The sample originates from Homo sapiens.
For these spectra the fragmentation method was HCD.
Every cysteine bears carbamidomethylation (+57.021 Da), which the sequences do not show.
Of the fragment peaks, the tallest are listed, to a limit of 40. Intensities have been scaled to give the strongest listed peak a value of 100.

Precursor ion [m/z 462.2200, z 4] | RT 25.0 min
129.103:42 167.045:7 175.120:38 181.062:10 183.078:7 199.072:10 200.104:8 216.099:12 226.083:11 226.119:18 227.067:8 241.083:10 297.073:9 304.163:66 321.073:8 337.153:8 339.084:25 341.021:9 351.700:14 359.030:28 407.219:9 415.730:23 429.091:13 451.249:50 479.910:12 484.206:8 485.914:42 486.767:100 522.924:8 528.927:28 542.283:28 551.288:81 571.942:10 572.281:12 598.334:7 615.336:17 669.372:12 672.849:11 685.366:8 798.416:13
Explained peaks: 175.120 y1; 200.104 int AQ; 216.099 a2; 226.083 b2-H2O; 227.067 b2-NH3; 304.163 y2; 351.700 y5(2+); 407.219 y6-NH3(2+); 415.730 y6(2+); 451.249 y7(2+); 486.767 y8(2+); 542.283 y9-H2O(2+); 551.288 y9(2+); 572.281 y4-NH3; 615.336 y10(2+); 672.849 y11(2+); 685.366 y5-NH3
What it could be:
- NEEEDKEAAQLREER [99%]
Formula: C73H120N24O32 | Theoretical neutral mass: 1844.8500 Da | Precursor error: +0.5 ppm | Explained intensity: 59% | Precursor neutral mass: 1844.851 Da | Order taken from the database: N1-E4, L11-E13